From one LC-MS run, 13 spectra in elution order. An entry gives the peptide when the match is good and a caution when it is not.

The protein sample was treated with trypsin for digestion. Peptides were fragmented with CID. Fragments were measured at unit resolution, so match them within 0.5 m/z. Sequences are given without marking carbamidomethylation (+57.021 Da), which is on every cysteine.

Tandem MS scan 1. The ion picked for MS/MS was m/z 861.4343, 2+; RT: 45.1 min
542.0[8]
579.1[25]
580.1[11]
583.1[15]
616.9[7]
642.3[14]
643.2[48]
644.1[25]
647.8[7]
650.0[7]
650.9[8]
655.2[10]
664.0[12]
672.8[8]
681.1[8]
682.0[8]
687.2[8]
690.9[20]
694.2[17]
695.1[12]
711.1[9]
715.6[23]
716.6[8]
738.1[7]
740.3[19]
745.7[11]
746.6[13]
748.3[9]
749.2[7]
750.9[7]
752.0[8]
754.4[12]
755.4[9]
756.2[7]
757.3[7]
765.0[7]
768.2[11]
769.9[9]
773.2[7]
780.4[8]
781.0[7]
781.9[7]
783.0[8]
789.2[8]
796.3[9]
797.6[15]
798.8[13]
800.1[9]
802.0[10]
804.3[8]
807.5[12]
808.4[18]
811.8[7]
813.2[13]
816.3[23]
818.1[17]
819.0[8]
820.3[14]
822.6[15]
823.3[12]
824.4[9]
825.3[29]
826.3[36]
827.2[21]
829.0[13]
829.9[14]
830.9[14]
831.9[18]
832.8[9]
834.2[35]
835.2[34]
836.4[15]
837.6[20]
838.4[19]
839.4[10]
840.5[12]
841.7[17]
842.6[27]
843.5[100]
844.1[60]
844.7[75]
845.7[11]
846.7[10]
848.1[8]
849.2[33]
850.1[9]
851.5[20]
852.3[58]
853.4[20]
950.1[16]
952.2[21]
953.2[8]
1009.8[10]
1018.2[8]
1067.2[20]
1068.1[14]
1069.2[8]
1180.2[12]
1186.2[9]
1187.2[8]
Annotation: y4 = 579.1; y5 = 694.2; y7 = 952.2; y8 = 1067.2; y9 = 1180.2; b5 = 542.0; b6 = 655.2; b7-18 = 752.0; parent-18(2+) = 852.3; y4+i = 580.1; y7+i = 953.2; y8+i = 1068.1
Potential peptides:
- ELVEAIDEEN[Deamidated]KYIR, 0.55

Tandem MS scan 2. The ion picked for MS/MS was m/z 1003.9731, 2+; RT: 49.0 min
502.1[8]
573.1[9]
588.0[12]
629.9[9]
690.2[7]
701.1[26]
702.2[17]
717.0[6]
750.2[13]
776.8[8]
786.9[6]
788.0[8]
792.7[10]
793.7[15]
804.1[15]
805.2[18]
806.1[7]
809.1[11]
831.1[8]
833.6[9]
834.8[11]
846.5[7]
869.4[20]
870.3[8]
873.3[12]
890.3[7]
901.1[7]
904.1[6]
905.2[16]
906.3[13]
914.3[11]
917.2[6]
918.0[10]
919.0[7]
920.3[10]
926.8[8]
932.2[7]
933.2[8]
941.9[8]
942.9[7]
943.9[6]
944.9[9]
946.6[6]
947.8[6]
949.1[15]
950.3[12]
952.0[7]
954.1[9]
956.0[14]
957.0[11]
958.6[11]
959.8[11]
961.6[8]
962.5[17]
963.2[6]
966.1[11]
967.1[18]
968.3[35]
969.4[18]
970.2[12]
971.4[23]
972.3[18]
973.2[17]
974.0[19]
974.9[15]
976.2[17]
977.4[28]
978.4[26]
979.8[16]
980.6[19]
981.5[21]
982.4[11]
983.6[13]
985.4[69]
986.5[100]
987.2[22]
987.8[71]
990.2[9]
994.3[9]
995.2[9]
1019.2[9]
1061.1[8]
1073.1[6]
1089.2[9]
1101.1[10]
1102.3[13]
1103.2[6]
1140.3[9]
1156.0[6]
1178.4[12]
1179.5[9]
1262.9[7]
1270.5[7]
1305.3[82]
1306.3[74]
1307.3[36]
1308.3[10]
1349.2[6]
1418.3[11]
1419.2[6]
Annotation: y6 = 717.0; y7 = 804.1; y8 = 905.2; y10 = 1061.1; y12 = 1305.3; y15(2+) = 846.5; y17(2+) = 968.3; b6 = 701.1; b10 = 1101.1; a8 = 917.2; b5 or y5 = 588.0; b13 or y13 = 1418.3; parent-18(2+) = 994.3; y12+i = 1306.3
Potential peptides:
- AQDCLLPM[Oxidation]GVTSENVAER via the M+1 peak, 0.98
Matched intensity: 21%; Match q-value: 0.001

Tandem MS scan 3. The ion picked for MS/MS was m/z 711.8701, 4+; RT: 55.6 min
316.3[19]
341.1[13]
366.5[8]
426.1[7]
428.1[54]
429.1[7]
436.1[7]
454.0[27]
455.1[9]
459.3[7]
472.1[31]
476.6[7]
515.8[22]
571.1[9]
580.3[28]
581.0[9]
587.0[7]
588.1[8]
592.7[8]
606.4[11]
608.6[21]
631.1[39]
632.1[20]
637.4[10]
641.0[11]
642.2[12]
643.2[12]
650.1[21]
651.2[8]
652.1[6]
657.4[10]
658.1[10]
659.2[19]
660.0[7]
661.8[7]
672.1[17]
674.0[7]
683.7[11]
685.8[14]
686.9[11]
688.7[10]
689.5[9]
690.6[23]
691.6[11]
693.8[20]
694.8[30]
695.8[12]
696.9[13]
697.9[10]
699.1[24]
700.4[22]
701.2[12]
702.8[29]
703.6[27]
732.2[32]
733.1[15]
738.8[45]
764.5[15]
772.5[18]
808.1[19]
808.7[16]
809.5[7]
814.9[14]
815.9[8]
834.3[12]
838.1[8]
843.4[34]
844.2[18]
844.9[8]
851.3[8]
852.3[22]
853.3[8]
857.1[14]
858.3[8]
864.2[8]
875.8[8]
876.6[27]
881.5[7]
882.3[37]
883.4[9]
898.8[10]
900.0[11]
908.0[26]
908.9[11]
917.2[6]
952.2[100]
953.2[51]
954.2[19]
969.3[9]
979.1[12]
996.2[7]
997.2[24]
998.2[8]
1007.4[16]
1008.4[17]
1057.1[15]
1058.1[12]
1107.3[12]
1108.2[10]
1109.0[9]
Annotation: y6 = 631.1; y7 = 732.2; y14(2+) = 764.5; y15(2+) = 814.9; y16(2+) = 843.4; y17(2+) = 908.0; y24(3+) = 882.3; b14(2+) = 772.5; b19(2+) = 1057.1; b20(3+) = 738.8; b3 or y6(2+) = 316.3; y6+i = 632.1; y7+i = 733.1
Potential peptides:
- SLN[Deamidated]DHHVLLEGTLLKPNMVTPGSENK, 0.75

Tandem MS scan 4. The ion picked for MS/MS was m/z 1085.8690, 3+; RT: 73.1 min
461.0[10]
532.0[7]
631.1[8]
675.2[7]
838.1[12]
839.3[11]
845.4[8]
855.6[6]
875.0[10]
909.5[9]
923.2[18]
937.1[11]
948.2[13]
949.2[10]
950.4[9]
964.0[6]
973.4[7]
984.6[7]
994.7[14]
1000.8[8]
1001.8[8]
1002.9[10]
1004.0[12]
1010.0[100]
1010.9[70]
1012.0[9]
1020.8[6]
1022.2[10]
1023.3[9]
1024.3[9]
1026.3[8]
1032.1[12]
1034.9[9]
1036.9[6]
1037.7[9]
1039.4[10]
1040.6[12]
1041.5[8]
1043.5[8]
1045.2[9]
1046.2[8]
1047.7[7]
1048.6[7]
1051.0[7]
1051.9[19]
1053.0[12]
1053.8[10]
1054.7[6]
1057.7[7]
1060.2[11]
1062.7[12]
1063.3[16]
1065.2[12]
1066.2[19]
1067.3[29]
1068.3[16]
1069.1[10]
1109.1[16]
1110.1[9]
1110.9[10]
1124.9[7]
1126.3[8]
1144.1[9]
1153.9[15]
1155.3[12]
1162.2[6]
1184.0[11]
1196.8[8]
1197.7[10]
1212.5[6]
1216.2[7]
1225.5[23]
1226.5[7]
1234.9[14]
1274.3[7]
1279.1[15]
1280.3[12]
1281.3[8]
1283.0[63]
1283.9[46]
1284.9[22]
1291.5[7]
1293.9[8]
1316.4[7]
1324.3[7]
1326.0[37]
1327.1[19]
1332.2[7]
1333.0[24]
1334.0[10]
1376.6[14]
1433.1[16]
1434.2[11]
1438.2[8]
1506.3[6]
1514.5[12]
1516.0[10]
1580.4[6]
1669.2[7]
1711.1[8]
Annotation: y17(2+) = 875.0; y24(2+) = 1225.5; y25(2+) = 1283.0; y26(2+) = 1333.0; y29(2+) = 1433.1; y30(3+) = 1010.0; b22(2+) = 1153.9; b9-17 = 845.4; b14-17 or y27(2+) = 1376.6
Potential peptides:
- IIYGGSVN[Deamidated]GGNCAELAKEEDIDGFLVGGASLK via the M+1 peak, 0.85
Matched intensity: 21%

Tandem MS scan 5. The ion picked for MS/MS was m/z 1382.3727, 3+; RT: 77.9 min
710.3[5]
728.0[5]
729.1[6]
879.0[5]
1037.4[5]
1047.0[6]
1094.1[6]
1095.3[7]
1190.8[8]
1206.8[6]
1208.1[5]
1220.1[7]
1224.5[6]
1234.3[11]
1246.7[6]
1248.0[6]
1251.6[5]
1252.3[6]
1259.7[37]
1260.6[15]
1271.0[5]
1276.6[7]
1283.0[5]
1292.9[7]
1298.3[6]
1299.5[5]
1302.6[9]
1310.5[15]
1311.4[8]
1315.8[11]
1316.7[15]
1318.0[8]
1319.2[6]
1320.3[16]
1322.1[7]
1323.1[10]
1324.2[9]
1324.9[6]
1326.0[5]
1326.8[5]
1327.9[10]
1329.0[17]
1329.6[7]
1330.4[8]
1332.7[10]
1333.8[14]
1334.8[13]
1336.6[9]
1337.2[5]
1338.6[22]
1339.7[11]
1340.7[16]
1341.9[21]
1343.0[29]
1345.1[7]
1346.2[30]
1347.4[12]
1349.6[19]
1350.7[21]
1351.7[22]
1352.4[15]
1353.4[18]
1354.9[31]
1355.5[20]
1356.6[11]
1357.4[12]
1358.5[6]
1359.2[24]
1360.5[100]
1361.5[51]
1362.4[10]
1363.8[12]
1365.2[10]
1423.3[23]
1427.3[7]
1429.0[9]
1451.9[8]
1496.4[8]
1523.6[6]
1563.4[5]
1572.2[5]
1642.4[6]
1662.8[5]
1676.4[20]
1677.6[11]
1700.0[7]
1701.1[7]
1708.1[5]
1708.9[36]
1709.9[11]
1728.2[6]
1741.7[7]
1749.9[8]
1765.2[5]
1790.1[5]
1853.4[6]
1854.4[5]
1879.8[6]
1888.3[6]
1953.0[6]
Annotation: y22(2+) = 1259.7; y25(2+) = 1423.3; y30(2+) = 1708.9; y35(3+) = 1320.3; b19(2+) = 1047.0; b23(2+) = 1252.3; b25(2+) = 1359.2; b33(2+) = 1790.1
Potential peptides:
- KGSITQIPILTM[Oxidation]PN[Deamidated]DDITHPTPDLTGYITEGQIYIDR via the M+1 peak, 0.50

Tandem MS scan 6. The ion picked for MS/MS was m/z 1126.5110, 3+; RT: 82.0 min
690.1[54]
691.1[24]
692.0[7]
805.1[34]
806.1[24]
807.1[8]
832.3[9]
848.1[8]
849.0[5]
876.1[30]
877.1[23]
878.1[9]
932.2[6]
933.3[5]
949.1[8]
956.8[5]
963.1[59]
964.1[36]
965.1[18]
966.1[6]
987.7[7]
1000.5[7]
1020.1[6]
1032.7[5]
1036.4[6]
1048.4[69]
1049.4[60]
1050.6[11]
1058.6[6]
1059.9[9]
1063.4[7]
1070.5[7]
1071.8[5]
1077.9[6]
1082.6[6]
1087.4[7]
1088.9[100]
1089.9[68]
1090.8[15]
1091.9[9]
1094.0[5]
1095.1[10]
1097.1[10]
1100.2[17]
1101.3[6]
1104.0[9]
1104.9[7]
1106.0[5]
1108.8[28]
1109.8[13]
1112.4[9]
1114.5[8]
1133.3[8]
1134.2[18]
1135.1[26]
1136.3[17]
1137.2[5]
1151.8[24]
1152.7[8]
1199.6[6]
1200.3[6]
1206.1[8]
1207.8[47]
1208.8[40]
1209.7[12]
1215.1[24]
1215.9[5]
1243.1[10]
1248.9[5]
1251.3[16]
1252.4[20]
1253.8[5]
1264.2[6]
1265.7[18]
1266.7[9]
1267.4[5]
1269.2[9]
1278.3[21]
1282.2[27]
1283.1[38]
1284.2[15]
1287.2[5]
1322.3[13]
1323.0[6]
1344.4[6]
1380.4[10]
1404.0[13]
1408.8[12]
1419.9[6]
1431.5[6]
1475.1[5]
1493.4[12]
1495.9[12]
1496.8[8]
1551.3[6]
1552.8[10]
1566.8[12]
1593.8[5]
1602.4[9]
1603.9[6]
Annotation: y6 = 690.1; y7 = 805.1; y8 = 876.1; y9 = 963.1; y11 = 1133.3; y16(2+) = 832.3; y20(2+) = 1048.4; y23(2+) = 1215.1; y24(2+) = 1265.7; y25(2+) = 1322.3; y28(2+) = 1495.9; b8 = 848.1; b9 = 949.1; b11 = 1135.1; b12 = 1282.2; b15 = 1551.3; b23(2+) = 1207.8; b24(2+) = 1251.3; b26(2+) = 1344.4; b29(2+) = 1493.4; b30(2+) = 1566.8; b31(2+) = 1602.4; b9-17 = 932.2; b12-18 = 1264.2; y6+i = 691.1; b8+i = 849.0; y9+i = 964.1; b11+i = 1136.3
Potential peptides:
- SAQTPSYLTGEFPGDYGWDTAGLSADPEAFAR, 0.90
Precursor error: -1.4 ppm; Matched intensity: 39%; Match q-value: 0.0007

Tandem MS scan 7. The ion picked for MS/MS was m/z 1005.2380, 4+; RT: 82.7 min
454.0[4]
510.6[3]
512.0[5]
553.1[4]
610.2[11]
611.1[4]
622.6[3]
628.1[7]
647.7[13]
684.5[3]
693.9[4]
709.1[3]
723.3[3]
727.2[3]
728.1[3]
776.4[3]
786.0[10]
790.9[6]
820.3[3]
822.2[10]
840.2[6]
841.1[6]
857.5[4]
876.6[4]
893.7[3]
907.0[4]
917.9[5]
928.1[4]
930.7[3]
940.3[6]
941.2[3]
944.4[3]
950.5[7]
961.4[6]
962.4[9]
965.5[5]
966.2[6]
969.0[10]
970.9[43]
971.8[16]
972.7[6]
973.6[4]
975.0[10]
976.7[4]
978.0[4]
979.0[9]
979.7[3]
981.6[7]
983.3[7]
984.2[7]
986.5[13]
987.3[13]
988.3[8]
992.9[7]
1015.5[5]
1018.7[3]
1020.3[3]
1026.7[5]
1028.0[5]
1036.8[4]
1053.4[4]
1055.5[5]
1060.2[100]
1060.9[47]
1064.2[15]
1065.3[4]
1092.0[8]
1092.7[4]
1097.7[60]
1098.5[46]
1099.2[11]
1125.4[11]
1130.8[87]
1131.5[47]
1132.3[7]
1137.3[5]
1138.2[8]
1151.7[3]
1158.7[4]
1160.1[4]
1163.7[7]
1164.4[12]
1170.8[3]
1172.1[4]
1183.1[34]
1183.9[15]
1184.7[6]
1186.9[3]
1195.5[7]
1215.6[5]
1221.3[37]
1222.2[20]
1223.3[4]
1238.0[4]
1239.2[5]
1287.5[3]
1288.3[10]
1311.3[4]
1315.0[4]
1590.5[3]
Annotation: y5 = 610.2; y13(2+) = 786.0; y17(2+) = 970.9; y19(2+) = 1064.2; y28(3+) = 1060.2; y30(3+) = 1130.8; y32(3+) = 1183.1; y33(3+) = 1221.3; y35(3+) = 1288.3; b19(2+) = 975.0; y5+i = 611.1
Potential peptides:
- GVSIDGVVLPYETGEIDFGEPGTN[Deamidated]GQHSFYQLIHQGR, 0.40
- GVSIDGVVLPYETGEIDFGEPGTNGQHSFYQ[Deamidated]LIHQGR, 0.20
- GVSIDGVVLPYETGEIDFGEPGTNGQHSFYQLIHQ[Deamidated]GR, 0.10

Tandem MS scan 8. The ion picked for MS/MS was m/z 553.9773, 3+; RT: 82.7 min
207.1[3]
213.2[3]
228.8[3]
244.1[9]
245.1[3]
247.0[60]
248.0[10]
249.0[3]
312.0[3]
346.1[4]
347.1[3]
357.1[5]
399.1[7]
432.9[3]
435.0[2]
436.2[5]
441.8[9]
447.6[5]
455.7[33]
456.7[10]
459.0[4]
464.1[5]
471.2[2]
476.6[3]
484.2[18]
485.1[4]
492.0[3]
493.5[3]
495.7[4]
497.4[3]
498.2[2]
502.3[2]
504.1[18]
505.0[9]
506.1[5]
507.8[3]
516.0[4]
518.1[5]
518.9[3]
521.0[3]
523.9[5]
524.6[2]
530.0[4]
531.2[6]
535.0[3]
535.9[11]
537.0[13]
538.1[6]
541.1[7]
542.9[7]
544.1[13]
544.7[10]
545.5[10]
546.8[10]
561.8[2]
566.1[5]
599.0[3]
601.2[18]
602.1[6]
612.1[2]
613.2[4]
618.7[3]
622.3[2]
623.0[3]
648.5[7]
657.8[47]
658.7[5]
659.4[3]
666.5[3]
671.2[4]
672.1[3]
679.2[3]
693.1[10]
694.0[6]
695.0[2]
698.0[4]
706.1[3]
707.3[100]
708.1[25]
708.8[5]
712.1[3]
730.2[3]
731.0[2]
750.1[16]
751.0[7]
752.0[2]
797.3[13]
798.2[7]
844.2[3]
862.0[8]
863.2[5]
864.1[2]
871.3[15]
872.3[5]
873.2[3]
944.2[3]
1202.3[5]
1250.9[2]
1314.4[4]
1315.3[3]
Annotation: y2 = 247.0; y3 = 346.1; y4 = 459.0; y6 = 693.1; y7 = 750.1; b3 = 312.0; b6 = 541.1; b7 = 612.1; b9 = 797.3; b10(2+) = 455.7; b11(2+) = 484.2; b13(2+) = 601.2; b14(2+) = 657.8; b15(2+) = 707.3; y7+i = 751.0; b9+i = 798.2
Potential peptides:
- VLVTGAAGQIGYALVPM, 0.90
Precursor error: +2.1 ppm; Matched intensity: 45%; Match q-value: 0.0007

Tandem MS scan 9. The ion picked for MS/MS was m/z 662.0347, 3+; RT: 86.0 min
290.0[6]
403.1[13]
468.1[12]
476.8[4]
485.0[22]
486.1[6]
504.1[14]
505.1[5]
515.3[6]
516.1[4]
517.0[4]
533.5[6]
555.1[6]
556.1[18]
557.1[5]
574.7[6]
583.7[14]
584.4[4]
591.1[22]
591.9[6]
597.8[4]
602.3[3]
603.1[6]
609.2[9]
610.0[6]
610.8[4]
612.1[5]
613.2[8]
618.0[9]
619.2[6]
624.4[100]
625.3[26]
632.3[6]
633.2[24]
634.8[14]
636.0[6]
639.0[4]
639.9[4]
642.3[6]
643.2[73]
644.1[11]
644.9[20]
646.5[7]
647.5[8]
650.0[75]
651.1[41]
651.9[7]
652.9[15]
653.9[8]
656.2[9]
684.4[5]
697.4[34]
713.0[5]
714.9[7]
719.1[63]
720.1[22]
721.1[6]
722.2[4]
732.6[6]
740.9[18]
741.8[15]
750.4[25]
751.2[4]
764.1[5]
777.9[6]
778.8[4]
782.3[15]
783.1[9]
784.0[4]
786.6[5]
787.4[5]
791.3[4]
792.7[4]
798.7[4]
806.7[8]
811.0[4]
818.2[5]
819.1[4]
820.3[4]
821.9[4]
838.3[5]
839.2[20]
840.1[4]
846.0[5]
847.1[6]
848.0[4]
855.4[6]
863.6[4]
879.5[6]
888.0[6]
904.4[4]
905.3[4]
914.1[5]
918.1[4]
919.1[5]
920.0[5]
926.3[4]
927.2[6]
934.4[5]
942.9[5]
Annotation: y2 = 290.0; y3 = 403.1; y4 = 504.1; y5 = 591.1; y7 = 719.1; y8 = 818.2; y14(2+) = 750.4; b5 = 485.0; b6 = 556.1; b8 = 839.2; b11(2+) = 583.7; b12(2+) = 633.2; b14(2+) = 697.4; b15(2+) = 740.9; b12-18(2+) = 624.4; b16-18(2+) = 782.3; y4+i = 505.1; b6+i = 557.1; y5+i = 591.9; y7+i = 720.1; b8+i = 840.1
Potential peptides:
- SAVNIAPWILTVGASTIDR, 0.99
Precursor error: +1.7 ppm; Matched intensity: 40%; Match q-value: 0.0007

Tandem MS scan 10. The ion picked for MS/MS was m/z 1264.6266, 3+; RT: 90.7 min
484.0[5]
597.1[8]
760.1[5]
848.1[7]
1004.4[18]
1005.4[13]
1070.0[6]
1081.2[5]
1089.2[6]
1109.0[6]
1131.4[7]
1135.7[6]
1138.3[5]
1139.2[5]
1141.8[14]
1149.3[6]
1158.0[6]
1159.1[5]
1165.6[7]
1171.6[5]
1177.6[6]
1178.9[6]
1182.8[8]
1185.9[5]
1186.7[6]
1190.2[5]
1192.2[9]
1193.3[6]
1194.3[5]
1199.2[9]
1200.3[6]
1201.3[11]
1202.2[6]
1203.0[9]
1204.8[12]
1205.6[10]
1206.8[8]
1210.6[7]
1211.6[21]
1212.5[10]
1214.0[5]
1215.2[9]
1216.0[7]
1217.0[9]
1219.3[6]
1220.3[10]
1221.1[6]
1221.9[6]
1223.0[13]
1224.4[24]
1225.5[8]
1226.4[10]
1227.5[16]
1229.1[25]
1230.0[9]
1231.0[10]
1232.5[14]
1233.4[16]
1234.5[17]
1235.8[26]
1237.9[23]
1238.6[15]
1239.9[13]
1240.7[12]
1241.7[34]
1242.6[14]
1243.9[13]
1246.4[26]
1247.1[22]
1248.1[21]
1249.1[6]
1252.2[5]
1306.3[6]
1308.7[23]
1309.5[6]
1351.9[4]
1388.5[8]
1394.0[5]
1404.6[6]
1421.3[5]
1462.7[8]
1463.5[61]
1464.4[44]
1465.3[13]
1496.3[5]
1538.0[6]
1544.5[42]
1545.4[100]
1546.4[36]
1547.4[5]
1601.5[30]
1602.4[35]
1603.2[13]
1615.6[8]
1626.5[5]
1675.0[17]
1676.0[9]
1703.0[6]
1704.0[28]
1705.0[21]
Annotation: y17(2+) = 1004.4; y18(2+) = 1070.0; y23(2+) = 1308.7; y26(2+) = 1463.5; y28(2+) = 1601.5; y29(2+) = 1675.0; b13 = 1232.5; b24(2+) = 1203.0; b29(2+) = 1544.5
Potential peptides:
- ASVGAGFIYPLVGTMSTMPGLPTRPCFYDIDLDTK via the M+1 peak, 0.70

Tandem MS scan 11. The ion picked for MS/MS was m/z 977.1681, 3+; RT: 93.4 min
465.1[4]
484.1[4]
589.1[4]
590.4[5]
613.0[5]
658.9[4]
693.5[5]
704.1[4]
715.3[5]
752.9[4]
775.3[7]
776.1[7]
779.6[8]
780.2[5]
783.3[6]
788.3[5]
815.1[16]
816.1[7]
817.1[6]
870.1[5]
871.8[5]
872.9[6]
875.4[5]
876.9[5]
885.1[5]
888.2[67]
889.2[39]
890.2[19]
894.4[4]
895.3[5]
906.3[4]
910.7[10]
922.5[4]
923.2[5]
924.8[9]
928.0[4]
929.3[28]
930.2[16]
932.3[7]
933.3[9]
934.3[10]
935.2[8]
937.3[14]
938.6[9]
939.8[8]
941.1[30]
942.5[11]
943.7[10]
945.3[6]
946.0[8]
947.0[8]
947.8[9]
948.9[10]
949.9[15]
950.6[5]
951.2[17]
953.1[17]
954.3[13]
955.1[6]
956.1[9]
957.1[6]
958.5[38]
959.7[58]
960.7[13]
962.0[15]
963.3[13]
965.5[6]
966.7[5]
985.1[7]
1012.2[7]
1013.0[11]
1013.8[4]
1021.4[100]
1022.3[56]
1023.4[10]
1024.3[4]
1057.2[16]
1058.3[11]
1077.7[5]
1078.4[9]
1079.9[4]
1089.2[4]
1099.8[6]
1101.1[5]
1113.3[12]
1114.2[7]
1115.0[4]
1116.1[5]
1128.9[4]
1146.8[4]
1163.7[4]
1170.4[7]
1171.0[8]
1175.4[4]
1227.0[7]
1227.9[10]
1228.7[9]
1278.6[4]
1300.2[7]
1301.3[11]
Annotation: y9 = 929.3; y10 = 1057.2; y14(2+) = 715.3; y15(2+) = 779.6; y20(2+) = 1021.4; y21(2+) = 1078.4; y22(2+) = 1113.3; b6 = 589.1; b7 = 704.1; b8 = 775.3; b9 = 888.2; b19(2+) = 937.3; y16(2+) or y8-17 = 815.1; y23(2+) or b23(2+) = 1171.0; b9+i = 889.2; y9+i = 930.2; y10+i = 1058.3
Potential peptides:
- AFADALDAIPMALAEN[Deamidated]SGLQPIETLSAAK, 0.70
- AFADALDAIPMALAENSGLQ[Deamidated]PIETLSAAK, 0.15

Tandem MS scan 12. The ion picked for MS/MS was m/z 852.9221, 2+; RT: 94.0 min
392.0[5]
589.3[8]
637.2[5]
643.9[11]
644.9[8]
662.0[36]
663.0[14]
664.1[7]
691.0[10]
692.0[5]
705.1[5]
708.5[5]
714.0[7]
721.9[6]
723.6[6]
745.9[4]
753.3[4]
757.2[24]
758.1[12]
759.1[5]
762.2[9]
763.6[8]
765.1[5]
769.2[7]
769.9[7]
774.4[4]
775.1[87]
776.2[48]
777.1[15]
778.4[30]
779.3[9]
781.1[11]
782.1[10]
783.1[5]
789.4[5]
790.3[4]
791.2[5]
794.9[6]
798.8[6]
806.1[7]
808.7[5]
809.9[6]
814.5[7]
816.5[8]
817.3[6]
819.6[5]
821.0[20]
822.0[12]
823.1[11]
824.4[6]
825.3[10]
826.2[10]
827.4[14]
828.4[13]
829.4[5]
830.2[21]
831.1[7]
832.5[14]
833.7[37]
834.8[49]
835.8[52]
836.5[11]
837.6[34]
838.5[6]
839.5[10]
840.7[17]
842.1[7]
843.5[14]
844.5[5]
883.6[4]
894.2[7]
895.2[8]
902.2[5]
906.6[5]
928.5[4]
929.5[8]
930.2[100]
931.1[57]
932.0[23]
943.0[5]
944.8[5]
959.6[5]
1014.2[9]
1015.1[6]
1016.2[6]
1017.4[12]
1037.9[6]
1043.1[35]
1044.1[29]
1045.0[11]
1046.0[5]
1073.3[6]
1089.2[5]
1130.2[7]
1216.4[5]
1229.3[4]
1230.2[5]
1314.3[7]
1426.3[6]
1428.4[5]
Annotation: y3 = 392.0; y6 = 691.0; y7 = 762.2; y9 = 930.2; y10 = 1043.1; y11 = 1229.3; b5 = 662.0; b6 = 775.1; b9 = 1014.2; b5-18 = 643.9; b6-18 = 757.2; parent-18(2+) = 843.5; b5+i = 663.0; y6+i = 692.0; b6+i = 776.2; y9+i = 931.1; b9+i = 1015.1; y10+i = 1044.1
Potential peptides:
- VM[Oxidation]QTWLPAADALLEM, 0.95
Precursor error: +2.0 ppm; Matched intensity: 39%; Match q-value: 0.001

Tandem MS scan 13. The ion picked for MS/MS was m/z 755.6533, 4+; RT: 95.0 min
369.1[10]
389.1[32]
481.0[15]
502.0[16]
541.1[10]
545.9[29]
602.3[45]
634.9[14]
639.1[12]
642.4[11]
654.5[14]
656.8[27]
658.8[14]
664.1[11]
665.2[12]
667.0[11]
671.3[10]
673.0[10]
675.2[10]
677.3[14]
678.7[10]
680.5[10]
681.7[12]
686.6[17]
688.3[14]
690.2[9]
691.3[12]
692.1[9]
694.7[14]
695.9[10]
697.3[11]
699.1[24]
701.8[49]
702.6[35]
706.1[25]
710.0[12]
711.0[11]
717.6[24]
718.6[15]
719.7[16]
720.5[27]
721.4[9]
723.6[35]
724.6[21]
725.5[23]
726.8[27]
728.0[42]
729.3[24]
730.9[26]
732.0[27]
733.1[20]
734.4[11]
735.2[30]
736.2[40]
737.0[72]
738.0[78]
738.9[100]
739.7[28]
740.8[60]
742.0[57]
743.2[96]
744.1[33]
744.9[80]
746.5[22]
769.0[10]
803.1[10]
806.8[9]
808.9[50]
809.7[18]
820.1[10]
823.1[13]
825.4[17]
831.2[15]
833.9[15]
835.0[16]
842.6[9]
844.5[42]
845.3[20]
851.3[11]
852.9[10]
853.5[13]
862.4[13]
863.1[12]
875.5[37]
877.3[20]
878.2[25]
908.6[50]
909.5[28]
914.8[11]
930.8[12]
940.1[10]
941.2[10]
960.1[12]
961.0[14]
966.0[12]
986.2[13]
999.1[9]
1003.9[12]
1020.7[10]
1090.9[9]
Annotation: y3 = 389.1; y6 = 688.3; y15(2+) = 808.9; y16(2+) = 844.5; y17(2+) = 908.6; b7 = 862.4; b16(2+) = 914.8
Potential peptides:
- LM[Oxidation]EPVYLVEIQAPEQALGGIYSVLNQK via the M+1 peak, 0.90
Matched intensity: 9%; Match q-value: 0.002